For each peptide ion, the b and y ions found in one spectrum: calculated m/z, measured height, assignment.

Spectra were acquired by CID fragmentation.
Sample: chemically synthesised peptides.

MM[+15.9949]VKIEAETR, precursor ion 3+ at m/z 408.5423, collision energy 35
546.790 → 100.00 <y9++>
473.272 → 78.42 <y8++>
276.167 → 33.11 <y2>
476.246 → 32.76 <y4>
279.083 → 16.24 <b2>
423.738 → 14.00 <y7++>
374.690 → 12.43 <b6++>
605.289 → 11.51 <y5>
718.373 → 10.81 <y6>
474.730 → 10.57 <b8++>
378.152 → 9.53 <b3>
359.690 → 7.69 <y6++>
506.247 → 7.25 <b4>
310.169 → 5.27 <b5++>
175.119 → 4.58 <y1>
619.331 → 4.03 <b5>
238.627 → 2.50 <y4++>
748.373 → 2.23 <b6>
303.148 → 1.90 <y5++>
525.254 → 1.73 <b9++>
203.108 → 0.87 <y3++>
846.468 → 0.78 <y7>
819.410 → 0.49 <b7>
405.209 → 0.25 <y3>
948.453 → 0.23 <b8>
410.209 → 0.07 <b7++>

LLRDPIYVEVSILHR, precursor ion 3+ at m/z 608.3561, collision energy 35
625.378 → 100.00 <y5>
599.845 → 70.75 <b10++>
550.311 → 57.37 <b9++>
724.446 → 56.05 <y6>
853.489 → 46.85 <y7>
871.504 → 45.58 <b7>
425.262 → 43.38 <y3>
708.440 → 34.45 <b6>
824.975 → 31.79 <b14++>
538.346 → 30.10 <y4>
485.790 → 23.44 <b8++>
558.314 → 21.66 <y9++>
1099.615 → 20.81 <b9>
970.572 → 19.78 <b8>
312.178 → 17.86 <y2>
436.255 → 14.15 <b7++>
362.727 → 13.54 <y6++>
952.557 → 12.55 <y8>
427.248 → 11.37 <y7++>
798.946 → 11.25 <y13++>
643.361 → 11.05 <b11++>
855.489 → 10.08 <y14++>
498.303 → 9.66 <b4>
595.356 → 9.03 <b5>
476.782 → 8.72 <y8++>
313.193 → 8.30 <y5++>
663.382 → 8.13 <y11++>
756.445 → 6.06 <b13++>
383.277 → 4.87 <b3>
175.119 → 4.16 <y1>
227.175 → 3.95 <b2>
249.655 → 3.50 <b4++>
1115.621 → 3.45 <y9>
298.182 → 3.14 <b5++>
269.677 → 2.77 <y4++>
1198.683 → 2.69 <b10>
614.856 → 2.69 <y10++>
213.135 → 2.58 <y3++>
1511.883 → 2.15 <b13>
1285.715 → 1.81 <b11>
720.896 → 1.78 <y12++>
1398.799 → 0.65 <b12>
192.142 → 0.34 <b3++>
1440.785 → 0.27 <y12>

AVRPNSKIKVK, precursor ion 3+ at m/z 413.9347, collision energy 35
497.811 → 100.00 <b9++>
547.346 → 77.54 <b10++>
538.310 → 59.77 <b5>
487.360 → 53.22 <y4>
374.276 → 29.39 <y3>
327.214 → 26.88 <b3>
377.222 → 26.17 <b7++>
457.295 → 21.55 <y8++>
625.342 → 21.08 <b6>
584.880 → 14.76 <y10++>
244.184 → 14.10 <y4++>
147.113 → 13.24 <y1>
246.181 → 11.61 <y2>
424.267 → 11.53 <b4>
313.174 → 11.48 <b6++>
171.113 → 10.53 <b2>
308.231 → 9.53 <y5++>
351.747 → 7.01 <y6++>
535.346 → 6.28 <y9++>
753.437 → 6.23 <b7>
615.455 → 1.71 <y5>
702.487 → 0.84 <y6>
164.111 → 0.53 <b3++>

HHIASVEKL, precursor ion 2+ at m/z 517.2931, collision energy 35
774.389 → 100.00 <b7>
448.764 → 84.81 <y8++>
646.377 → 75.20 <y6>
759.461 → 41.85 <y7>
389.239 → 41.53 <y3>
387.698 → 32.54 <b7++>
275.125 → 28.25 <b2>
451.746 → 26.12 <b8++>
459.246 → 21.13 <b4>
488.308 → 19.90 <y4>
645.347 → 14.40 <b6>
260.197 → 12.23 <y2>
896.520 → 8.93 <y8>
230.127 → 3.52 <b4++>
575.340 → 2.42 <y5>
902.484 → 2.25 <b8>
323.177 → 1.58 <b6++>
323.692 → 1.58 <y6++>
546.278 → 1.34 <b5>
380.234 → 1.11 <y7++>
388.209 → 0.53 <b3>
288.174 → 0.48 <y5++>

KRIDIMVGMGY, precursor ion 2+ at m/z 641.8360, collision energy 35
856.507 → 100.00 <b7>
551.299 → 79.93 <b10++>
522.788 → 74.27 <b9++>
757.439 → 47.88 <b6>
513.314 → 43.48 <b4>
913.529 → 36.60 <b8>
626.398 → 33.76 <b5>
1101.591 → 29.54 <b10>
239.103 → 28.64 <y2>
526.233 → 24.40 <y5>
427.165 → 22.73 <y4>
1044.569 → 17.81 <b9>
370.143 → 15.59 <y3>
770.358 → 15.43 <y7>
457.268 → 14.15 <b8++>
428.757 → 11.46 <b7++>
657.273 → 9.24 <y6>
398.287 → 6.32 <b3>
182.081 → 4.93 <y1>
1154.570 → 3.69 <y10>
285.203 → 2.99 <b2>
885.384 → 2.66 <y8>
379.223 → 2.51 <b6++>
998.469 → 2.33 <y9>

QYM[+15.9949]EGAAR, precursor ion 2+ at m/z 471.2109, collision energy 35
439.165 → 100.00 <b3>
246.156 → 73.39 <y2>
650.293 → 53.71 <y6>
374.215 → 42.46 <y4>
503.257 → 40.60 <y5>
696.266 → 30.91 <b6>
325.650 → 25.20 <y6++>
175.119 → 22.16 <y1>
568.207 → 19.78 <b4>
407.182 → 19.04 <y7++>
317.193 → 17.60 <y3>
292.129 → 14.78 <b2>
767.303 → 10.20 <b7>
625.229 → 10.13 <b5>
252.132 → 4.55 <y5++>
813.356 → 2.34 <y7>

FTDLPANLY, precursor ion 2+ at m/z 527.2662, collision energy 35
577.298 → 100.00 <y5>
477.234 → 82.18 <b4>
872.451 → 71.04 <b8>
182.081 → 39.21 <y1>
759.367 → 26.00 <b7>
295.165 → 14.95 <y2>
645.324 → 8.64 <b6>
364.150 → 7.18 <b3>
574.287 → 5.05 <b5>
409.208 → 4.67 <y3>
480.245 → 4.12 <y4>
249.123 → 1.73 <b2>
690.382 → 1.36 <y6>
805.409 → 0.62 <y7>
906.457 → 0.27 <y8>

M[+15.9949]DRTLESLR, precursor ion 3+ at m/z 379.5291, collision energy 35
504.278 → 100.00 <y4>
317.155 → 41.60 <b5++>
175.119 → 26.29 <y1>
495.272 → 16.71 <y8++>
520.218 → 16.38 <b4>
633.302 → 14.81 <b5>
437.759 → 12.41 <y7++>
375.235 → 11.03 <y3>
288.203 → 7.08 <y2>
252.642 → 6.48 <y4++>
309.184 → 5.92 <y5++>
260.613 → 5.06 <b4++>
425.192 → 4.25 <b7++>
188.121 → 4.23 <y3++>
617.362 → 3.10 <y5>
263.070 → 2.66 <b2>
419.171 → 1.91 <b3>
762.345 → 1.47 <b6>
481.734 → 0.77 <b8++>
718.409 → 0.49 <y6>
210.089 → 0.47 <b3++>
381.676 → 0.07 <b6++>
849.377 → 0.06 <b7>

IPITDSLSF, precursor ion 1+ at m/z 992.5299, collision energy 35
627.335 → 100.00 <b6>
740.419 → 84.42 <b7>
540.303 → 47.05 <b5>
827.451 → 44.38 <b8>
879.446 → 35.03 <y8>
669.309 → 24.19 <y6>
425.276 → 9.75 <b4>
324.228 → 5.03 <b3>
782.393 → 4.35 <y7>
453.234 → 1.76 <y4>
366.202 → 1.68 <y3>
568.261 → 1.07 <y5>

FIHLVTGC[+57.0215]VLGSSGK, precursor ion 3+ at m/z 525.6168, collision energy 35
435.220 → 100.00 <y5>
548.304 → 76.12 <y6>
570.815 → 65.38 <b10++>
514.273 → 55.22 <b9++>
464.739 → 30.20 <b8++>
647.372 → 19.67 <y7>
1027.539 → 17.44 <b9>
928.471 → 14.11 <b8>
274.656 → 14.01 <y6++>
483.240 → 10.83 <y10++>
378.198 → 9.06 <y4>
599.326 → 7.46 <b11++>
324.190 → 7.15 <y7++>
610.371 → 6.51 <b5>
404.205 → 5.16 <y8++>
511.303 → 3.46 <b4>
432.716 → 3.12 <y9++>
291.166 → 3.01 <y3>
711.419 → 2.97 <b6>
642.842 → 2.72 <b12++>
807.403 → 2.04 <y8>
768.440 → 1.77 <b7>
384.724 → 1.70 <b7++>
657.845 → 1.56 <y13++>
686.358 → 1.25 <b13++>
864.424 → 1.16 <y9>
204.134 → 1.14 <y2>
398.219 → 1.12 <b3>
356.213 → 1.02 <b6++>
714.387 → 0.91 <y14++>
714.869 → 0.91 <b14++>
589.316 → 0.63 <y12++>
965.472 → 0.60 <y10>
218.114 → 0.57 <y5++>
261.160 → 0.39 <b2>
305.689 → 0.36 <b5++>
532.774 → 0.27 <y11++>
256.155 → 0.18 <b4++>

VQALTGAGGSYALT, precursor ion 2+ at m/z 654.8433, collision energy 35
1076.537 → 100.00 <b12>
641.362 → 74.73 <b7>
668.325 → 57.86 <y7>
897.431 → 51.21 <y10>
796.384 → 49.52 <y9>
513.303 → 31.53 <b5>
412.255 → 29.51 <b4>
1005.500 → 20.01 <b11>
299.171 → 18.78 <b3>
842.437 → 17.03 <b10>
611.304 → 14.86 <y6>
1189.621 → 14.69 <b13>
698.383 → 12.11 <b8>
1010.515 → 11.41 <y11>
233.150 → 11.10 <y2>
739.362 → 9.45 <y8>
467.250 → 9.29 <y4>
228.134 → 8.91 <b2>
755.405 → 8.75 <b9>
570.325 → 8.20 <b6>
554.282 → 7.14 <y5>
304.187 → 4.02 <y3>
1081.552 → 3.80 <y12>

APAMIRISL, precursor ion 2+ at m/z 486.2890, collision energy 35
450.770 → 100.00 <y8++>
803.481 → 37.28 <y7>
601.403 → 36.45 <y5>
420.742 → 25.93 <b8++>
732.444 → 21.30 <y6>
371.175 → 11.76 <b4>
753.444 → 11.33 <b7>
169.097 → 11.05 <b2>
240.134 → 8.49 <b3>
219.134 → 6.45 <y2>
840.476 → 5.75 <b8>
640.360 → 5.36 <b6>
402.244 → 3.28 <y7++>
377.226 → 2.68 <b7++>
332.218 → 2.19 <y3>
900.534 → 1.58 <y8>
320.684 → 1.08 <b6++>
366.725 → 0.70 <y6++>
301.205 → 0.48 <y5++>
488.319 → 0.03 <y4>

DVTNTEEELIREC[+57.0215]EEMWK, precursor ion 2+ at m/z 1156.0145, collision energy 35
1098.501 → 100.00 <y17++>
1978.837 → 32.89 <b16>
1167.492 → 27.61 <y8>
1847.796 → 26.00 <b15>
1048.967 → 23.68 <y16++>
1718.754 → 20.46 <b14>
1280.576 → 19.31 <y9>
1300.638 → 18.44 <b11>
464.233 → 18.01 <y3>
1393.660 → 17.87 <y10>
1429.681 → 17.53 <b12>
1011.391 → 17.37 <y7>
998.443 → 16.86 <y15++>
1082.962 → 14.10 <b17++>
826.376 → 12.59 <y12++>
882.348 → 12.55 <y6>
1522.703 → 12.17 <y11>
1031.453 → 11.48 <b9>
941.422 → 10.36 <y14++>
593.275 → 9.86 <y4>
1651.745 → 9.73 <y12>
1589.711 → 8.27 <b13>
722.318 → 7.35 <y5>
989.922 → 7.26 <b16++>
924.402 → 7.13 <b15++>
795.359 → 6.08 <b13++>
761.855 → 5.89 <y11++>
918.369 → 5.36 <b8>
531.241 → 4.35 <b5>
1780.788 → 4.25 <y13>
789.326 → 3.95 <b7>
1144.537 → 3.64 <b10>
697.334 → 3.41 <y10++>
859.881 → 3.36 <b14++>
715.344 → 3.04 <b12++>
333.192 → 2.76 <y2>
1881.836 → 2.46 <y14>
660.284 → 1.84 <b6>
1995.879 → 1.79 <y15>
430.193 → 0.57 <b4>